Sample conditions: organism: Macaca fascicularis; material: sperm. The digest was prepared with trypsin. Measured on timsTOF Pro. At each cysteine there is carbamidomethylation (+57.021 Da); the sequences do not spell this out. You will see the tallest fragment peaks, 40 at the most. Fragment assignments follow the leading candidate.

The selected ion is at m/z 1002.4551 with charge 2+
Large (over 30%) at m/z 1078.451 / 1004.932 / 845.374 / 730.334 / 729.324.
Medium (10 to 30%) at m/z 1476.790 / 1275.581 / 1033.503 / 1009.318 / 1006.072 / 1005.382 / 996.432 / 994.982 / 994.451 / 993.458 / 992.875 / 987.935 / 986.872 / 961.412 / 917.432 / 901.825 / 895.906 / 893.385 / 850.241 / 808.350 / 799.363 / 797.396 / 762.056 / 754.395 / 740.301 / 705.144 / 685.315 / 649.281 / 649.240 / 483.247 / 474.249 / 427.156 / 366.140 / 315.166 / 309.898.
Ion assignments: 729.32 = y6; 1078.45 = y9; 845.37 = y15^2; 895.91 = y16^2; 315.17 = b4; 483.25 = b6; 797.40 = b9; 1275.58 = b13; 993.46 = p-H2O^2
ID: GVGTPANSLEFSDPCPEAR [high, 90%]
Mods: only the fixed ones; Elemental formula: C84H130N24O31S; Mass error: -4.9 ppm; Intensity explained: 32%; Backbone bonds with an ion: 6 of 18; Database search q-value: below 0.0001; Stretches of unproven order: G1-G3, P5-A6, N7-L9, F11-D13, P14-R19